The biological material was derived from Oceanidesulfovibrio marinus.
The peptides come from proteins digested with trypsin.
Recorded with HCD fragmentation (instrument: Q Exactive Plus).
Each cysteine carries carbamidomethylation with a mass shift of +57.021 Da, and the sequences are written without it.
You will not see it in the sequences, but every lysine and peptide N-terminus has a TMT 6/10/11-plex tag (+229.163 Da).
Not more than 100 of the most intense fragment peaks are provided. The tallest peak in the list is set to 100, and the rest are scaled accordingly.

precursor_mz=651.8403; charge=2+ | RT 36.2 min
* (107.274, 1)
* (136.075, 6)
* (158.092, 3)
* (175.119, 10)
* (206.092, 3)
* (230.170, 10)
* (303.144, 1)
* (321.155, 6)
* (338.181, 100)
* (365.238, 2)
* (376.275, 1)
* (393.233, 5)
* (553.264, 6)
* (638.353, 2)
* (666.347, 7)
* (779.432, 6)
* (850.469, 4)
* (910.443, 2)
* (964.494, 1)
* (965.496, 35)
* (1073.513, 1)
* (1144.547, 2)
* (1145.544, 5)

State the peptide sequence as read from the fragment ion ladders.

The precursor m/z of 651.8403 at charge 2+ translates to a neutral mass of 1301.666 Da.

y series read C-terminus first; origin at water plus a proton (19.018):
y1 175.119: +156.101 = R
y2 338.181: +163.062 = Y
y(n) 910.443: +572.262 = residues left unassigned
Subtract the last y ion from the whole peptide (MH+): 392.23 = Y with the terminal +229.16

b series, N-terminal residue first, counted from a proton (1.007):
b1 393.233: +392.226 = Y with the terminal +229.16
b2 553.264: +160.031 = C(+57.02)
b3 666.347: +113.083 = L/I
b4 779.432: +113.085 = L/I
b5 850.469: +71.037 = A
b6 965.496: +115.027 = D
From the final b ion to the whole peptide (MH+ minus water): 319.17 = a gap that fits R + Y (order open)

Answer: the peptide is YCLLADYR, with calculated mass 1301.664 Da. These steps cannot tell L from I.

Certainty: 0.99
Assignments:
y1	175.119
y2	338.181
y7	910.443
b1	393.233
b2	553.264
b3	666.347
b4	779.432
b5	850.469
b6	965.496
y1-17	158.092
y2-17	321.155
a1	365.238
a3	638.353
Imm-Y	136.075
tag ion	230.170